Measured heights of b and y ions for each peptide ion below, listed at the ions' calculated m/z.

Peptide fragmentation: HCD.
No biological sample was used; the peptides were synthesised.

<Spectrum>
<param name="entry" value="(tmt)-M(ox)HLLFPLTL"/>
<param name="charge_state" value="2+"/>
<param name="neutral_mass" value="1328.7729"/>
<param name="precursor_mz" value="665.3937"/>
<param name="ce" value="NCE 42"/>
<x>132.102 233.150 370.720 377.206 443.286 444.254 514.265 627.349 740.433 887.501</x>
<RelativeIntensity>6 26 36 17 5 5 100 43 23 9</RelativeIntensity>
<label>"y1" "y2" "b4^2+" "b1" "y4" "b5^2+" "b2" "b3" "b4" "b5"</label>
</Spectrum>

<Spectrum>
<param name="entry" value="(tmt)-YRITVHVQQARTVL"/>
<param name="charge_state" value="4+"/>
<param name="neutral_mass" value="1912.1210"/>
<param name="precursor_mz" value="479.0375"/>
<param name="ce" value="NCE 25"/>
<x>132.102 409.578 452.265 500.301 549.835 559.356 594.683 687.415</x>
<RelativeIntensity>9 27 9 100 27 9 27 27</RelativeIntensity>
<label>"y1" "b8^3+" "b9^3+" "b6^2+" "b7^2+" "y5" "b13^3+" "y6"</label>
</Spectrum>

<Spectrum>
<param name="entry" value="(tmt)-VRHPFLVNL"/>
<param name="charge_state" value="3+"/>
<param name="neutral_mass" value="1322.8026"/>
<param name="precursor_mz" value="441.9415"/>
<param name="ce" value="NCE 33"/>
<x>132.102 246.145 311.703 360.229 433.764 485.340 490.306 539.840 596.861 605.366 622.399 979.604</x>
<RelativeIntensity>11 5 5 3 62 3 100 39 49 3 2 2</RelativeIntensity>
<label>"y1" "y2" "b3^2+" "b4^2+" "b5^2+" "b2" "b6^2+" "b7^2+" "b8^2+" "y5" "b3" "b6"</label>
</Spectrum>

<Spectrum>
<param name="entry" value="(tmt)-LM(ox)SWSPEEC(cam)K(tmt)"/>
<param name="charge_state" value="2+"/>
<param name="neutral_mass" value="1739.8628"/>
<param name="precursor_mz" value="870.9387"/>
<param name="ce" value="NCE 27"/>
<x>343.254 376.276 446.226 490.290 536.306 577.322 665.349 763.401 794.392 850.433 891.444 978.476 1076.528 1164.556 1205.571 1251.588 1365.602 1398.623</x>
<RelativeIntensity>77 29 3 26 46 18 28 30 6 43 100 50 8 16 10 16 3 10</RelativeIntensity>
<label>"b1" "y1" "y5^2+" "b2" "y2" "b3" "y3" "b4" "y4" "b5" "y5" "y6" "b7" "y7" "b8" "y8" "b9" "y9"</label>
</Spectrum>

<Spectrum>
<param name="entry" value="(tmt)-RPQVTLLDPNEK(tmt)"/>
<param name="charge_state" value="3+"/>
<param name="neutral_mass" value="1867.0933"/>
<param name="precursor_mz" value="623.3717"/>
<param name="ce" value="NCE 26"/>
<x>358.711 376.276 406.253 416.224 462.795 505.318 519.337 576.851 619.361 625.377 682.398 716.414 746.920 831.441 924.583 944.525 1037.667 1152.694</x>
<RelativeIntensity>19 6 2 4 5 4 11 100 4 2 1 49 3 6 2 1 3 8</RelativeIntensity>
<label>"y4^2+" "y1" "b5^2+" "y5^2+" "b6^2+" "y2" "b7^2+" "b8^2+" "y3" "b9^2+" "b10^2+" "y4" "b11^2+" "y5" "b6" "y6" "b7" "b8"</label>
</Spectrum>

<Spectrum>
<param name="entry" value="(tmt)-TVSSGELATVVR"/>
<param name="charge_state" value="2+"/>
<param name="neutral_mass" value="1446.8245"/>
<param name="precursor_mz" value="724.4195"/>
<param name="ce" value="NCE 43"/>
<x>175.119 274.187 331.218 373.256 430.286 474.303 517.318 545.341 604.350 658.425 661.372 787.467 790.414 844.489 903.498 931.521 974.536 1018.553 1075.583 1117.621 1174.652 1273.720</x>
<RelativeIntensity>100 13 65 8 25 6 13 5 8 13 13 1 59 5 15 5 11 11 5 7 2 4</RelativeIntensity>
<label>"y1" "y2" "b1" "y3" "b2" "y4" "b3" "y5" "b4" "y6" "b5" "y7" "b6" "y8" "b7" "y9" "b8" "y10" "b9" "y11" "b10" "b11"</label>
</Spectrum>

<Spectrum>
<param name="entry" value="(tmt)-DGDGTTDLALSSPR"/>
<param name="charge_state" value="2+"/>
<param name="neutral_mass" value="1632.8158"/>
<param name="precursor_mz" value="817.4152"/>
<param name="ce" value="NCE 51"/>
<x>175.119 272.172 345.197 359.204 402.219 446.236 517.246 559.320 574.267 630.357 675.315 743.441 776.362 891.389 1004.473</x>
<RelativeIntensity>48 31 47 7 13 5 71 6 32 4 19 17 9 100 5</RelativeIntensity>
<label>"y1" "y2" "b1" "y3" "b2" "y4" "b3" "y5" "b4" "y6" "b5" "y7" "b6" "b7" "b8"</label>
</Spectrum>

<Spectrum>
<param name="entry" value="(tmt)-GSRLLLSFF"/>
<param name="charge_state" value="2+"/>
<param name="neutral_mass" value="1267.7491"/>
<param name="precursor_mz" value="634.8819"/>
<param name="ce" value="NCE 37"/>
<x>166.086 287.192 313.155 322.208 378.750 400.187 435.292 478.808 530.325 552.342 643.409 756.493 869.577 956.609 982.572 1103.677</x>
<RelativeIntensity>47 7 60 11 40 4 47 100 12 68 4 15 16 23 4 7</RelativeIntensity>
<label>"y1" "b1" "y2" "b4^2+" "b5^2+" "y3" "b6^2+" "b7^2+" "b3" "b8^2+" "b4" "b5" "b6" "b7" "y8" "b8"</label>
</Spectrum>

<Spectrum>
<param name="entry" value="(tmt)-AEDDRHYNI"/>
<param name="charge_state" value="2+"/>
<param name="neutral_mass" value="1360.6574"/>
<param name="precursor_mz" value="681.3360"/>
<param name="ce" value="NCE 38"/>
<x>301.207 408.706 409.208 430.250 477.236 545.277 546.267 558.767 615.789 660.304 702.368 816.405 817.395 932.422 1061.465</x>
<RelativeIntensity>14 24 10 23 9 100 29 18 37 71 48 15 63 10 9</RelativeIntensity>
<label>"b1" "b5^2+" "y3" "b2" "b6^2+" "b3" "y4" "b7^2+" "b8^2+" "b4" "y5" "b5" "y6" "y7" "y8"</label>
</Spectrum>

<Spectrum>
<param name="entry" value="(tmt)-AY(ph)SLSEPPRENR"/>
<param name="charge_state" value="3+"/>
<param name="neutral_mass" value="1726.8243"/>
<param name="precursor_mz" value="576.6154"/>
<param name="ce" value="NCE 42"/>
<x>175.119 287.656 289.162 301.207 336.183 384.709 418.204 449.230 492.746 544.237 549.289 592.805 631.269 655.821 671.358 714.319 720.342 744.353 768.411 777.364 831.385 960.428 984.486</x>
<RelativeIntensity>20 1 21 11 8 100 6 3 5 8 3 4 22 2 3 2 1 12 8 3 5 8 1</RelativeIntensity>
<label>"y1" "y4^2+" "y2" "b1" "y5^2+" "y6^2+" "y3" "y7^2+" "y8^2+" "b2" "y9^2+" "y10^2+" "b3" "b9^2+" "y5" "y11^2+" "b10^2+" "b4" "y6" "b11^2+" "b5" "b6" "y8"</label>
</Spectrum>

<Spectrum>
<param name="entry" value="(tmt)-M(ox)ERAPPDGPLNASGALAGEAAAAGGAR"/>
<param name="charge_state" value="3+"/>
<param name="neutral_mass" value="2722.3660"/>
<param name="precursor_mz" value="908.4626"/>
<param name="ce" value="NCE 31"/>
<x>175.119 431.236 502.273 521.763 573.310 644.347 655.342 712.364 733.386 747.882 773.390 791.398 819.909 830.411 841.434 855.428 901.449 911.970 947.488 975.999 996.001 1014.533 1040.520 1042.519 1076.039 1085.570 1109.570 1111.557 1142.591 1174.091 1229.623 1300.660 1414.703 1681.862</x>
<RelativeIntensity>5 2 2 100 5 11 5 11 2 11 5 9 5 27 5 18 27 18 14 2 9 11 5 9 2 5 5 2 14 2 18 7 5 34</RelativeIntensity>
<label>"y1" "y5" "y6" "b7^2+" "y7" "y8" "b10^2+" "b11^2+" "b4" "b12^2+" "y9" "b13^2+" "b14^2+" "y10" "y20^2+" "b15^2+" "y11" "b16^2+" "b17^2+" "b18^2+" "y23^2+" "y12" "b19^2+" "b7" "b20^2+" "y13" "y25^2+" "b21^2+" "y14" "y26^2+" "y15" "y16" "y17" "y20"</label>
</Spectrum>

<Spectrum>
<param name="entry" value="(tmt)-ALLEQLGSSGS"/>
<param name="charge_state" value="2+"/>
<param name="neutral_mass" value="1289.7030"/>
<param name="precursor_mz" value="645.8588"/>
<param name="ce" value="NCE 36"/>
<x>106.050 163.071 250.103 301.207 337.135 394.157 414.291 527.375 656.418 784.477 897.561 954.582 1041.614</x>
<RelativeIntensity>3 6 4 8 2 1 25 46 57 100 17 15 5</RelativeIntensity>
<label>"y1" "y2" "y3" "b1" "y4" "y5" "b2" "b3" "b4" "b5" "b6" "b7" "b8"</label>
</Spectrum>